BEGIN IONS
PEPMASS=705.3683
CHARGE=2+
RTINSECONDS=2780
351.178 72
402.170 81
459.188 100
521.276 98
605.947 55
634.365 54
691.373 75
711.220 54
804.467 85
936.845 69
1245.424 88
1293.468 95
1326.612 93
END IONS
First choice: [Acetyl]-MEVGFLGLGIM[Oxidation]GK (confidence 99%)
Calculated mass: 1408.7094 Da | Precursor error: +8.9 ppm | Share of listed intensity explained: 48% | Bond coverage: 6 of 12 | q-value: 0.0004 | Precursor neutral mass: 1408.722 Da
Peaks accounted for:
mz,ion
402.170,b3
459.188,b4
521.276,y5
634.365,y6
691.373,y7
804.467,y8

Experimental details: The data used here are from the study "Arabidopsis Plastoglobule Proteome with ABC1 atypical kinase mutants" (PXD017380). The analysed material came from Arabidopsis thaliana. Conditions of this sample: strain: Col-0; time: 2.5 weeks growth; medium: soil, 16 hour photoperiod. Proteins were cut into peptides with trypsin. Spectra from Q Exactive.